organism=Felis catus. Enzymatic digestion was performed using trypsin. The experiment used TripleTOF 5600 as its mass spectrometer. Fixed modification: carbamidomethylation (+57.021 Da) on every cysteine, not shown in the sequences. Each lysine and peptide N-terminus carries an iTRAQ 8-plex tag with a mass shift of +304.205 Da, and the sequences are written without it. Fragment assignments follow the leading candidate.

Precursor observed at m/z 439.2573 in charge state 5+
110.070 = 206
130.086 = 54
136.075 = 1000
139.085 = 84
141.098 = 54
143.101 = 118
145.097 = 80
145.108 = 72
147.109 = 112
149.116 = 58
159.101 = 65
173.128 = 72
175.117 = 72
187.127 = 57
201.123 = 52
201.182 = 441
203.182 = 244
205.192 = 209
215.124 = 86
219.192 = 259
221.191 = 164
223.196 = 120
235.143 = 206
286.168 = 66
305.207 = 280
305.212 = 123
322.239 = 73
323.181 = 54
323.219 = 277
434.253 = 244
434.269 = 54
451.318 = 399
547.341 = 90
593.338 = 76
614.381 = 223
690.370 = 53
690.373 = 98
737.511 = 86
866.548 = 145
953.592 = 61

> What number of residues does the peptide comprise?
10 amino acid residues.

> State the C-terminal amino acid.
Residue: lysine (K).

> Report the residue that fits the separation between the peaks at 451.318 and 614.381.
Observed difference: 163.063. Matching residue: tyrosine (Y). Residue mass: 163.063.

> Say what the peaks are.
m/z 136.075: imm(Y)
m/z 305.212: tag ion
m/z 451.318: y1
m/z 593.338: b5-H2O^2+
m/z 614.381: y2
m/z 737.511: b1
m/z 866.548: b2
m/z 953.592: b3

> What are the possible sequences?
KESYSIYVYK [near certain, 99%]

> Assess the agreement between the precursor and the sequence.
With a calculated m/z of 439.2604, the error comes to -7.1 ppm.

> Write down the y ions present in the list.
y1 and y2.

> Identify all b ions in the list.
b1, b2 and b3.

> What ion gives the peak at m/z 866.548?
The identity of the m/z 866.548 peak is b2: the first 2 residues (KE), charge 1+.